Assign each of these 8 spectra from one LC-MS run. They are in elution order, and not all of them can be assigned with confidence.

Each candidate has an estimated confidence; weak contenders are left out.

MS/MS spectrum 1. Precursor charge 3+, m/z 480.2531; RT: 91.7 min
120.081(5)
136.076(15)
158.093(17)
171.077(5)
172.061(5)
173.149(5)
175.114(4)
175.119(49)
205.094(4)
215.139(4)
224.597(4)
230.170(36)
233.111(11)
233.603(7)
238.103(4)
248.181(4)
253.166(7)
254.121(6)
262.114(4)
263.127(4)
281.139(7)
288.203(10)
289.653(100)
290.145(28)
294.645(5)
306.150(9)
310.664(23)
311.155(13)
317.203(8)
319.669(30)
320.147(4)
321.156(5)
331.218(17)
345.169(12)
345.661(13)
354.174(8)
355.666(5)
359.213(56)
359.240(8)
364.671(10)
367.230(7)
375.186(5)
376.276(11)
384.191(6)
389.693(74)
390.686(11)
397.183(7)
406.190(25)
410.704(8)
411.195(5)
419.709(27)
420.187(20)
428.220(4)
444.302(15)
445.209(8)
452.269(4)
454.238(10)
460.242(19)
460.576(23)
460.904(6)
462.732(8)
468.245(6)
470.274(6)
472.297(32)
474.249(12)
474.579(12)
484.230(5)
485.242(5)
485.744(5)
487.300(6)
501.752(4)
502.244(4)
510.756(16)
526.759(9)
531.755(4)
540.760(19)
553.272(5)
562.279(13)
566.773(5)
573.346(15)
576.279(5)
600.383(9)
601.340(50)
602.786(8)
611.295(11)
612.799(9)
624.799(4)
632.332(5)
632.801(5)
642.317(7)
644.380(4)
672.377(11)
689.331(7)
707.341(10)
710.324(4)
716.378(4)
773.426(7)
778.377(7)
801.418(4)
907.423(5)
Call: [TMT6plex]-EIEAEIQALR, carrying a calcium ion in place of two protons (+37.947 Da) at an undetermined site
Estimated probability: 90%
Organism: Mus musculus
Ion assignments:
158.093: y_1-17
175.119: y_1
230.170: whole tag
288.203: y_2
331.218: a_1
359.213: b_1
359.240: y_3
375.186: y_6-18(2+)
384.191: y_6(2+)
410.704: y_7-18(2+)
411.195: y_7-17(2+)
419.709: y_7(2+)
444.302: a_2
470.274: y_4-17
472.297: b_2
474.249: parent-18(3+)
474.579: parent-17(3+)
484.230: y_8(2+)
487.300: y_4
573.346: a_3
600.383: y_5
601.340: b_3
644.380: a_4
672.377: b_4

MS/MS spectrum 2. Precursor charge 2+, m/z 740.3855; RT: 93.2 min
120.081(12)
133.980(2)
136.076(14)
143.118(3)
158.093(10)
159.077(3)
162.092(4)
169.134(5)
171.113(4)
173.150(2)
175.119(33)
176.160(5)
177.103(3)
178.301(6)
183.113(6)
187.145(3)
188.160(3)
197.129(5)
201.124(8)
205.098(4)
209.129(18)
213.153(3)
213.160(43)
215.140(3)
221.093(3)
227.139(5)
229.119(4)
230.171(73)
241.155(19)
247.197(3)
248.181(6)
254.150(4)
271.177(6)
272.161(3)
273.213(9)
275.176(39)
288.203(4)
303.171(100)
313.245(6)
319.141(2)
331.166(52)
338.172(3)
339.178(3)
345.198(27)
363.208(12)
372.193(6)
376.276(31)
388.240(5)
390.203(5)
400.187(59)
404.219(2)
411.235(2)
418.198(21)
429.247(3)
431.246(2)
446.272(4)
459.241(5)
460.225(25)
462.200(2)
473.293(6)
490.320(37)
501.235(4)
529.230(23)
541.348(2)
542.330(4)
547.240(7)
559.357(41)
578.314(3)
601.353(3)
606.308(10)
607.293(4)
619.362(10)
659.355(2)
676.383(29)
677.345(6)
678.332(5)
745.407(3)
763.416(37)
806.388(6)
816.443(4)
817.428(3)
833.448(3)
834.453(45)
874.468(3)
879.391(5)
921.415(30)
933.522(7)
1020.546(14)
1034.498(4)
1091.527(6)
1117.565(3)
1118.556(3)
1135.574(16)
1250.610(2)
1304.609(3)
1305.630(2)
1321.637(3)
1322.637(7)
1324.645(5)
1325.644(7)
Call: [TMT6plex]-DN[Deamidated]FAQDLGTLR
Estimated probability: 85%
Other contenders: [TMT6plex]-DNFAQ[Deamidated]DLGTLR [10%]
Same sequence; the site is what is uncertain.
Share of listed intensity explained: 29%; Bond coverage: 10 of 10; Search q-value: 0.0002; Organism: Mus musculus
Ion assignments (first sequence):
120.081: F immonium
158.093: y_1-17
175.119: y_1
230.171: whole tag
254.150: LGT-18 internal
271.177: y_2-17
272.161: LGT internal
288.203: y_2
345.198: b_1
429.247: y_4-17
446.272: y_4
460.225: b_2
462.200: N[Deamidated]FAQ internal
541.348: y_5-18
542.330: y_5-17
559.357: y_5
607.293: b_3
678.332: b_4
806.388: b_5
921.415: b_6
1020.546: y_9
1034.498: b_7
1091.527: b_8
1117.565: y_10-18
1118.556: y_10-17
1135.574: y_10

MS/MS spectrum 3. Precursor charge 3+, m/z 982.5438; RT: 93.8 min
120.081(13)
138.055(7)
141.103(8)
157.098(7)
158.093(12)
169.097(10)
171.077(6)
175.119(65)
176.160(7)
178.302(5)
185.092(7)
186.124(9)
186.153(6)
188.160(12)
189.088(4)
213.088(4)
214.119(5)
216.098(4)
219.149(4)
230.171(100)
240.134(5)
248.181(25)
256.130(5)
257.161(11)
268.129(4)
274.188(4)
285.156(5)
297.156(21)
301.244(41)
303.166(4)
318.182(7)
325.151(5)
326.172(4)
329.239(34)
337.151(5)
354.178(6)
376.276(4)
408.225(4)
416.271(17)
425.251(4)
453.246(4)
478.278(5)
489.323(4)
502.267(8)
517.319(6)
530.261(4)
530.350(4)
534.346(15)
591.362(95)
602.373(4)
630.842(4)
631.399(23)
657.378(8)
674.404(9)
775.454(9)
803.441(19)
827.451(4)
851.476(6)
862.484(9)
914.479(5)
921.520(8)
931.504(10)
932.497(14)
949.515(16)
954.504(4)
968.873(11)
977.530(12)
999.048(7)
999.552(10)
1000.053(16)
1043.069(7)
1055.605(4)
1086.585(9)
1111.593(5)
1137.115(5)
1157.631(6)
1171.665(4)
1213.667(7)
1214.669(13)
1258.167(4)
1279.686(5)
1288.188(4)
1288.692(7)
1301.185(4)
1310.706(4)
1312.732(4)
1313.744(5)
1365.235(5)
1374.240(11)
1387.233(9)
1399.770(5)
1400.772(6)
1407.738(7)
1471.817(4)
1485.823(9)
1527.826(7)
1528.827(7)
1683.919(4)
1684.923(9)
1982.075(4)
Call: [TMT6plex]-VSTR[Deamidated]TSSPAQGVGASVSALRPDLGFVR
Estimated probability: 40%
Other contenders: another sequence or form [60%]
Ion assignments:
120.081: F immonium
141.103: PA-28 internal
157.098: GV internal
158.093: y_1-17
169.097: PA internal
171.077: ST-18 internal
175.119: y_1
185.092: SP internal
189.088: ST internal
213.088: PD internal
214.119: GVG internal
216.098: GAS internal
230.171: whole tag
256.130: SPA internal
257.161: y_2-17
274.188: y_2
285.156: QGV internal
297.156: PAQ internal
301.244: a_1
318.182: LGF internal
326.172: PDL internal
329.239: b_1
354.178: PAQG internal
416.271: b_2
453.246: PAQGV internal
478.278: y_4
489.323: a_3
517.319: b_3
530.261: PDLGF internal
591.362: y_5
657.378: b_4-17
674.404: b_4
775.454: b_5
803.441: y_7
862.484: b_6
921.520: a_7
931.504: b_7-18
932.497: b_7-17
949.515: b_7
999.048: y_20(2+)
999.552: y_20(2+) iso1
1000.053: y_20(2+) iso2
1055.605: y_9-17
1213.667: y_11-17
1312.732: y_12-17
1313.744: y_12-17 iso1
1399.770: y_13-17
1400.772: y_13-17 iso1
1527.826: y_15-17
1528.827: y_15-17 iso1
1683.919: y_17-17

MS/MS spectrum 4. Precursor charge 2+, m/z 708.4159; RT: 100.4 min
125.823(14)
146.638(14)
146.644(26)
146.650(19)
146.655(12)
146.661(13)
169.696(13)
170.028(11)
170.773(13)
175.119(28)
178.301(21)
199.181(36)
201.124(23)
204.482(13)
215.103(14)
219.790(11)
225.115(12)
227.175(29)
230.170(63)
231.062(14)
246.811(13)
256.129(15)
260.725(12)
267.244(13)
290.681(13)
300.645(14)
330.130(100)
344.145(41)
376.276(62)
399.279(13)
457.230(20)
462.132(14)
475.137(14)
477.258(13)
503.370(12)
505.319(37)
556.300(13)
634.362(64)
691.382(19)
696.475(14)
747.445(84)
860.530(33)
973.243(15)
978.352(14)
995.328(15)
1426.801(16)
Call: VDDLLIIEEK[TMT6plex]
Estimated probability: 99%
Share of listed intensity explained: 49%; Bond coverage: 7 of 9; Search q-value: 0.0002; Organism: Mus musculus
Ion assignments:
215.103: b_2
230.170: whole tag
330.130: b_3
344.145: DDL internal
376.276: y_1
457.230: DDLL internal
505.319: y_2
556.300: b_5
634.362: y_3
747.445: y_4
860.530: y_5

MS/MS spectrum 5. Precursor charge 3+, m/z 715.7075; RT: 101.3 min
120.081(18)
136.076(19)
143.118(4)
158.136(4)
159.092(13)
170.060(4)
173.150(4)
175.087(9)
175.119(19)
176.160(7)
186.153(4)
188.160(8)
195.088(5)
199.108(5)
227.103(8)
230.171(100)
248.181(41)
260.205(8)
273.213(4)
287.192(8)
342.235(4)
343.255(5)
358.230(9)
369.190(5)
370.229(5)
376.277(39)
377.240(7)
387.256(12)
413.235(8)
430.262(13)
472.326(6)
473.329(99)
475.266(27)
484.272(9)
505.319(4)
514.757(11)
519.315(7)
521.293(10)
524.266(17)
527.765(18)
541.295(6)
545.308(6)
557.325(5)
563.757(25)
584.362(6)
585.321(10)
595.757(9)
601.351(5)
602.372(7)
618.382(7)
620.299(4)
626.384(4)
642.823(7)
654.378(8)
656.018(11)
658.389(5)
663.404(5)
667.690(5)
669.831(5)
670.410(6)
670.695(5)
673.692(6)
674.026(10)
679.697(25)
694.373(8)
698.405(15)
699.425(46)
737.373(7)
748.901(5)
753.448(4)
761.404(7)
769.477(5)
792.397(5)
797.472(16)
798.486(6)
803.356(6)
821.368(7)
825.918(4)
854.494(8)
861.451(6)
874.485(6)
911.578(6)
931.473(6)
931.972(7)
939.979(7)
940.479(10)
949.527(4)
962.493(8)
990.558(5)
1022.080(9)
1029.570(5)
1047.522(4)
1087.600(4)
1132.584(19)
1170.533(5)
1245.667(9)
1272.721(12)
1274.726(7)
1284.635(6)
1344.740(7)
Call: [TMT6plex]-GM[Oxidation]NTLVGYDLVPEPK[TMT6plex] plus a calcium ion in place of two protons (+37.947 Da), site not determined
Estimated probability: 90%
Organism: Mus musculus
Ion assignments:
136.076: Y immonium
230.171: whole tag
287.192: b_1
369.190: y_4(2+)
370.229: b_2-64
376.277: y_1
473.329: y_2
475.266: y_6(2+)
484.272: b_3-64
524.266: y_7-17(2+)
585.321: b_4-64
642.823: y_9(2+)
694.373: parent-64(3+)
698.405: b_5-64
737.373: y_4
748.901: y_11(2+)
797.472: b_6-64
854.494: b_7-64
949.527: y_6
1047.522: y_7-17
1132.584: b_9-64
1245.667: b_10-64
1284.635: y_9
1344.740: b_11-64

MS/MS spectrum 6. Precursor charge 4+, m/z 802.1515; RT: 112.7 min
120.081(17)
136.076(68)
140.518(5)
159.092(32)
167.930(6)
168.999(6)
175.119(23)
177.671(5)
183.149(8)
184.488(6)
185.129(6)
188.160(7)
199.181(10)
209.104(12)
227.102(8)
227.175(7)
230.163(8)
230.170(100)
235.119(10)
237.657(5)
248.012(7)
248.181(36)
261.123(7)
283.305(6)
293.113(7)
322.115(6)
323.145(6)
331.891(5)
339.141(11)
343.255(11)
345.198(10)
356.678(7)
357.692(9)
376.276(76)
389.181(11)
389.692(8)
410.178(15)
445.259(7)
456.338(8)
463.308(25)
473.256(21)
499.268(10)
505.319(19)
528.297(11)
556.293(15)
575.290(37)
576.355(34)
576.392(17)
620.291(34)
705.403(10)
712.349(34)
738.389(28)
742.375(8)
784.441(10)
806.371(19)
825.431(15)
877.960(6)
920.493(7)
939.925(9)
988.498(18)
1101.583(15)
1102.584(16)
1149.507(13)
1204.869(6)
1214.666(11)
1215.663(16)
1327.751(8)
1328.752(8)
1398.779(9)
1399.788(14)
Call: [TMT6plex]-DQM[Oxidation]WYEDALASNHAIILYLHGNAGTR picked at isotope +1
Estimated probability: 95%
Share of listed intensity explained: 53%; Bond coverage: 13 of 25; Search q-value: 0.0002; Organism: Mus musculus
Ion assignments:
136.076: Y immonium
159.092: W immonium
175.119: y_1
230.170: whole tag
323.145: NHA internal
339.141: SNH internal
345.198: b_1
356.678: y_7(2+)
410.178: ASNH internal
445.259: a_2
473.256: b_2
556.293: b_3-64
575.290: y_6
620.291: b_3
712.349: y_7
742.375: b_4-64
806.371: b_4
825.431: y_8
988.498: y_9
1101.583: y_10
1102.584: y_10 iso1
1149.507: b_7-64
1214.666: y_11
1215.663: y_11 iso1
1327.751: y_12
1328.752: y_12 iso1
1398.779: y_13
1399.788: y_13 iso1

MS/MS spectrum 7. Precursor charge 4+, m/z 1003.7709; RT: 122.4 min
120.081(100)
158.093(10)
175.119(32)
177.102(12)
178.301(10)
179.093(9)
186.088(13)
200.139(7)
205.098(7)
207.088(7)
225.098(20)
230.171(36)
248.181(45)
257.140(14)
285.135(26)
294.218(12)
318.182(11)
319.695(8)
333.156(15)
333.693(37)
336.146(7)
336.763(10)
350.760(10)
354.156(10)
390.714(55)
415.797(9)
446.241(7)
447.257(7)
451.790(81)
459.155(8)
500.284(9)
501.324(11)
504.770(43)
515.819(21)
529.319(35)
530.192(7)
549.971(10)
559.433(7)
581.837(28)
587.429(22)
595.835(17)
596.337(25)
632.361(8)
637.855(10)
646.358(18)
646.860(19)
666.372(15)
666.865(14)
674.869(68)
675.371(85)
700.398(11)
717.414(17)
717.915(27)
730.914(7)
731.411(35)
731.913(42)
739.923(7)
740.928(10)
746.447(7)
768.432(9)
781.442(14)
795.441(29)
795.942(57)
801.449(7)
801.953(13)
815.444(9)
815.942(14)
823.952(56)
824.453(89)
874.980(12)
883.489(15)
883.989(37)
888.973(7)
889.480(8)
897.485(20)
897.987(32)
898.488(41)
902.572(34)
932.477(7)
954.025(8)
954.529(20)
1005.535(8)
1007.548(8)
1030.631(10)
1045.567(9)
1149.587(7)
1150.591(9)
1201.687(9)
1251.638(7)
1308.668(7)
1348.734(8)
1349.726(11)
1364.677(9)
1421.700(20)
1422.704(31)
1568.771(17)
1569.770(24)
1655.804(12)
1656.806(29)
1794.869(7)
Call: [TMT6plex]-K[TMT6plex]LSDQC[Carbamidomethyl]TGLQGFLVFHSFGGGTGSGFTSLLM[Oxidation]ER picked at isotope +3
Estimated probability: 85%
Other contenders: another sequence or form [15%]
Share of listed intensity explained: 64%; Bond coverage: 13 of 32; Organism: Mus musculus
Ion assignments:
120.081: F immonium
158.093: y_1-17
175.119: y_1
230.171: whole tag
294.218: b_1(2+)
318.182: GFL internal
333.156: QGF internal
350.760: b_2(2+)
446.241: LQGF internal
451.790: b_4(2+)
500.284: y_4-64
515.819: b_5(2+)
559.433: a_1
587.429: b_1
595.835: b_6(2+)
596.337: b_6(2+) iso1
646.358: b_7(2+)
646.860: b_7(2+) iso1
674.869: b_8(2+)
675.371: b_8(2+) iso1
700.398: y_6-64
731.411: b_9(2+)
731.913: b_9(2+) iso1
795.441: b_10(2+)
795.942: b_10(2+) iso1
801.449: y_7-64
815.444: b_11-17(2+)
815.942: b_11-17(2+) iso1
823.952: b_11(2+)
824.453: b_11(2+) iso1
888.973: b_12-17(2+)
889.480: b_12-17(2+) iso1
897.485: b_12(2+)
897.987: b_12(2+) iso1
898.488: b_12(2+) iso2
902.572: b_4
954.025: b_13(2+)
954.529: b_13(2+) iso1
1005.535: y_9-64
1030.631: b_5
1149.587: y_11-64
1150.591: y_11-64 iso1
1348.734: b_8
1349.726: b_8 iso1
1364.677: y_14-64
1421.700: y_15-64
1422.704: y_15-64 iso1
1568.771: y_16-64
1569.770: y_16-64 iso1
1655.804: y_17-64
1656.806: y_17-64 iso1

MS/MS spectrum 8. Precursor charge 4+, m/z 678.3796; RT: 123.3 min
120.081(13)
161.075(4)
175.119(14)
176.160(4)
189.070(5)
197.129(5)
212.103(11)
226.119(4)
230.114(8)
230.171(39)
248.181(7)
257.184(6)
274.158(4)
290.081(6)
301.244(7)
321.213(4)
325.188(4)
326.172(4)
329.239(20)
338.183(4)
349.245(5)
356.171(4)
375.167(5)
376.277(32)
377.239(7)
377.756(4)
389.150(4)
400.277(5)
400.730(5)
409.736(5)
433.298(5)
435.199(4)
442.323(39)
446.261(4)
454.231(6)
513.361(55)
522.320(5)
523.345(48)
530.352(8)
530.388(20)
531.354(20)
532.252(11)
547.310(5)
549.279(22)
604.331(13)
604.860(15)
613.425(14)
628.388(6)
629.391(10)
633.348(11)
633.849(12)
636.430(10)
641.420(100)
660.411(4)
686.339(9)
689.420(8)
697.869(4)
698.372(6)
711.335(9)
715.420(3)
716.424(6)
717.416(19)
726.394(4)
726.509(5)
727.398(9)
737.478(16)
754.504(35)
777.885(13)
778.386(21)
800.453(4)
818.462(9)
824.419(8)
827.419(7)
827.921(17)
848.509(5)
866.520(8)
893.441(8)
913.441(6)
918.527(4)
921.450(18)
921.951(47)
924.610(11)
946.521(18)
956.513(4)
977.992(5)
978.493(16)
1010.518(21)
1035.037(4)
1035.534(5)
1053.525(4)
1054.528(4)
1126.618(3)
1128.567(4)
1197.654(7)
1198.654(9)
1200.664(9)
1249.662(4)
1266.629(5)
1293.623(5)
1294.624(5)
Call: [TMT6plex]-VLAQLLGMVC[Carbamidomethyl]EVRPQVHPNYR picked at isotope +2
Estimated probability: 99%
Share of listed intensity explained: 54%; Bond coverage: 16 of 20; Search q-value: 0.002; Organism: Mus musculus
Ion assignments:
175.119: y_1
230.171: whole tag
301.244: a_1
325.188: PQV internal
329.239: b_1
338.183: y_2
375.167: PNY internal
389.150: VC[Carbamidomethyl]E internal
435.199: y_3-17
442.323: b_2
513.361: b_3
532.252: y_4-17
549.279: y_4
613.425: a_4
633.348: y_10(2+)
633.849: y_10(2+) iso1
641.420: b_4
686.339: y_5
697.869: y_11(2+)
698.372: y_11(2+) iso1
726.509: a_5
737.478: b_5-17
754.504: b_5
777.885: y_12(2+)
778.386: y_12(2+) iso1
827.419: y_13(2+)
827.921: y_13(2+) iso1
921.450: y_15(2+)
921.951: y_15(2+) iso1
924.610: b_7
977.992: y_16(2+)
978.493: y_16(2+) iso1
1010.518: y_8

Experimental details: The biological source of the sample is Mus musculus. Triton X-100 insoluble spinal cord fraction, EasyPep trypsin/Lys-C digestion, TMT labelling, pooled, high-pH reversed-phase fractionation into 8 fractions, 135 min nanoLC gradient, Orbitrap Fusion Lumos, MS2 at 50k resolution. Digestion of the proteins employed trypsin. The mass spectrometer was Orbitrap Fusion Lumos.